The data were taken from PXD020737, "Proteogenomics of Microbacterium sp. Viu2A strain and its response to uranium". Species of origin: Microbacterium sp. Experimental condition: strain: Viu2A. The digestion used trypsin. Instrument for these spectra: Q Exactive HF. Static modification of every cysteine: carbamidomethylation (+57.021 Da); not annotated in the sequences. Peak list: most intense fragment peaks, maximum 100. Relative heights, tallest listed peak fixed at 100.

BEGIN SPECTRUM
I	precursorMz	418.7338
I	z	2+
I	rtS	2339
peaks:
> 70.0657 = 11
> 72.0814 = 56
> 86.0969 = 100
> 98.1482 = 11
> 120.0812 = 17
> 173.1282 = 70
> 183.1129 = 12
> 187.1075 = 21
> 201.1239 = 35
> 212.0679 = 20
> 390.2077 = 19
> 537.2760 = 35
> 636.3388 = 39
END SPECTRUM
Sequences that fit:
1. VTVFGSAR | probable
PTMs: none
Calculated monoisotopic mass: 835.4552 Da
Precursor error: -2.6 ppm
Intensity explained: 63%
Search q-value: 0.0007
Measured neutral mass: 835.453 Da
Residues the ladder does not order: V1-T2, G5-R8
Matched peaks: 72.0814 (Imm-V) | 120.0812 (Imm-F) | 173.1282 (a2) | 183.1129 (b2-H2O) | 201.1239 (b2) | 390.2077 (y4) | 537.2760 (y5) | 636.3388 (y6)